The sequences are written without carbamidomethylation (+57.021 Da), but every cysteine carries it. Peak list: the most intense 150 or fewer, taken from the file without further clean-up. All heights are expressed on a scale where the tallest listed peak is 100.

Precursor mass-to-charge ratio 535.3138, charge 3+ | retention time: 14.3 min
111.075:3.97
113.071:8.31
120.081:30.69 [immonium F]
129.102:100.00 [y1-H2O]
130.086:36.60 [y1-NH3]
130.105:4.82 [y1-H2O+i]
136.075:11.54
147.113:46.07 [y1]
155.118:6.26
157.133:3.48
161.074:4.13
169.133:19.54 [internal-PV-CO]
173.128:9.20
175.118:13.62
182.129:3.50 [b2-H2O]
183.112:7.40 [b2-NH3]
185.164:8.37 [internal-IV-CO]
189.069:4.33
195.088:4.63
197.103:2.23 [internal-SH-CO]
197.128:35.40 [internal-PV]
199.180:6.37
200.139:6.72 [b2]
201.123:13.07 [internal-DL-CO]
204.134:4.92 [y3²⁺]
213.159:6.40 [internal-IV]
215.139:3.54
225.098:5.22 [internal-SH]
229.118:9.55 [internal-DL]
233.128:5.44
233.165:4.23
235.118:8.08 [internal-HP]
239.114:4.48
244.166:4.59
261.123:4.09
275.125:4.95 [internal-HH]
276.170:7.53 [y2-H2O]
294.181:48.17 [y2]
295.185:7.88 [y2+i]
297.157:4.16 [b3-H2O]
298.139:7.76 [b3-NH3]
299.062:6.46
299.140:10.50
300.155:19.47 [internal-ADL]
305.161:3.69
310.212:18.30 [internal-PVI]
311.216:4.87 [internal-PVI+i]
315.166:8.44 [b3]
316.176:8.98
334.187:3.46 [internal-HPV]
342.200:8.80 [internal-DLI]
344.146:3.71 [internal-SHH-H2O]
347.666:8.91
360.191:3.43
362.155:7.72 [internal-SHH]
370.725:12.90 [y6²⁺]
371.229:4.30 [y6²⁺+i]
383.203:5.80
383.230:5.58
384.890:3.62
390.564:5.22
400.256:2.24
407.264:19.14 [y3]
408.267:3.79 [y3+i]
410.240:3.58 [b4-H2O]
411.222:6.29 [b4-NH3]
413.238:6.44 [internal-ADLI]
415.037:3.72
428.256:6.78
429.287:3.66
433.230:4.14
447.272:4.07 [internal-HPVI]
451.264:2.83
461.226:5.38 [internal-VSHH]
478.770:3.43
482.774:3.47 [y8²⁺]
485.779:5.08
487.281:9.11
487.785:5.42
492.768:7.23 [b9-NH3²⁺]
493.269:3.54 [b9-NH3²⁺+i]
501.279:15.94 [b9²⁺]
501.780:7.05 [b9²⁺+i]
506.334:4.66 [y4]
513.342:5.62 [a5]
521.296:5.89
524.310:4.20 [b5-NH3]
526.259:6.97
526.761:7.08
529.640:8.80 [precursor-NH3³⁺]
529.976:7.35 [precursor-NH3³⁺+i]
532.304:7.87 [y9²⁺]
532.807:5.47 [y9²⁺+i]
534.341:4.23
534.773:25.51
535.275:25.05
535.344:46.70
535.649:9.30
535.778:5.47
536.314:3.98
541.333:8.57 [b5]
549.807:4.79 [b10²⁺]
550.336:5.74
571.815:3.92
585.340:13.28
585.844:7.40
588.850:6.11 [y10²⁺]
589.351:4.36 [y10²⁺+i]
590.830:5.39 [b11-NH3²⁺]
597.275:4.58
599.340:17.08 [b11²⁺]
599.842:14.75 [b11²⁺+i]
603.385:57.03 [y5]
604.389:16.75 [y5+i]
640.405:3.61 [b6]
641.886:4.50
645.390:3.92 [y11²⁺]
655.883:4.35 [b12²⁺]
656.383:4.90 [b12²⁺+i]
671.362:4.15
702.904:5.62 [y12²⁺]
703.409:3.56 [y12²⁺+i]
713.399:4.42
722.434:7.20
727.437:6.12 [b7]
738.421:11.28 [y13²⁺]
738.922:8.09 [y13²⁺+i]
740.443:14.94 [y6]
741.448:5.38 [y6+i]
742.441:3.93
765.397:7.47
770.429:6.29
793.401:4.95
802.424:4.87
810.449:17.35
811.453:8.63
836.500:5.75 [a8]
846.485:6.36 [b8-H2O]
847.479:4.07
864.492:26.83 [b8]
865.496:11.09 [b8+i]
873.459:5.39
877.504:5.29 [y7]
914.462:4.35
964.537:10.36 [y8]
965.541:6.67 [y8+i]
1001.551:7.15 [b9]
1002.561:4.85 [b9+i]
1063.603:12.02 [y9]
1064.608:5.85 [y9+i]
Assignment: KADLIVSHHPVIFK (0.99)
Formula: C76H122N20O18; Calculated monoisotopic mass: 1602.9246 Da; Mass error: -3.1 ppm; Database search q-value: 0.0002; Protein: GTP cyclohydrolase 1 type 2 homolog (Cthe_0892, A3DDU7); Species: Acetivibrio thermocellus; Precursor neutral mass: 1602.920 Da; Stretches of unproven order: none

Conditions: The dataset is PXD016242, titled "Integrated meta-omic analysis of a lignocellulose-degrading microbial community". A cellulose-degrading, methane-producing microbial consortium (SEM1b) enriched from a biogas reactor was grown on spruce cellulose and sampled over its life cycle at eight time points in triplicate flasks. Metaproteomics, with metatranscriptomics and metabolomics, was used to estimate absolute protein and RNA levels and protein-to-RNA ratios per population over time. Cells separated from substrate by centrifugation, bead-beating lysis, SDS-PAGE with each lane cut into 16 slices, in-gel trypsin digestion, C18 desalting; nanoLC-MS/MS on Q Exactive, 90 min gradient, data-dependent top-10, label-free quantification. Recorded for this sample: organism: SEM1b microbial consortium (Ruminiclostridium thermocellum, Coprothermobacter proteolyticus, Methanothermobacter thermautotrophicus and others); material: cells from culture; medium: spruce cellulose medium; time: 18 h. Digestion: trypsin. Tandem mass spectra were obtained on Q Exactive by means of HCD fragmentation.